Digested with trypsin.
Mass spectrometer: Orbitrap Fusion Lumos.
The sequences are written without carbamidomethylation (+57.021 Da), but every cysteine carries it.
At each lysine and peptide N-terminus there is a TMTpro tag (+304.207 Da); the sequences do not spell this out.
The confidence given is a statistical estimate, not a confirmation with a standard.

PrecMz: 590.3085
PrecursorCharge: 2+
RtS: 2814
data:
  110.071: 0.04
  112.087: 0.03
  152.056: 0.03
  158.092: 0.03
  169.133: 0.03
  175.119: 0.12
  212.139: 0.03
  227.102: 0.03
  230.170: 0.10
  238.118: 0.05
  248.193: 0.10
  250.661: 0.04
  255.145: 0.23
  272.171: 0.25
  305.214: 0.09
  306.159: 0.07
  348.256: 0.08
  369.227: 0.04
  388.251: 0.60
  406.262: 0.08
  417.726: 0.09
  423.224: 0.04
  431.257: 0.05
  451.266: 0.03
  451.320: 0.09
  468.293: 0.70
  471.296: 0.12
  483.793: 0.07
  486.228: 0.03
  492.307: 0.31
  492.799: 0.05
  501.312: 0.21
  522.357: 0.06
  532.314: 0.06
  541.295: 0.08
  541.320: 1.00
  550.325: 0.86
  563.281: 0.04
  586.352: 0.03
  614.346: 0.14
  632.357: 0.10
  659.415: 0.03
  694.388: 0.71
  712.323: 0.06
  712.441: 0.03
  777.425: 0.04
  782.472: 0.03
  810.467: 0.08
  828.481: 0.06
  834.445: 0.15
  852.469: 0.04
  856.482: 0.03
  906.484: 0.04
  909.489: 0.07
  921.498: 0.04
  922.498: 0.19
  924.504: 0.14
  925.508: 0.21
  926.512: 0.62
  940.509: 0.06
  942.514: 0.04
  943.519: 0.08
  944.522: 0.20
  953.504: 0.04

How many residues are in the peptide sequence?
Its length is 7 residues.

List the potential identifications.
T[Phospho]PEPVPR
Estimated confidence: 0.99

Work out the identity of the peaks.
ion	m/z
prec-H3PO4++	541.320
y6	694.388
y4	468.293
y2	272.171
y2-NH3	255.145
b3-H3PO4	614.346
y1	175.119
cleaved tag	305.214
b5-H3PO4	810.467
b3	712.323
internal PEPV	423.224
y1-NH3	158.092
y4-NH3	451.266
b1	486.228
imm. R-NH3	112.087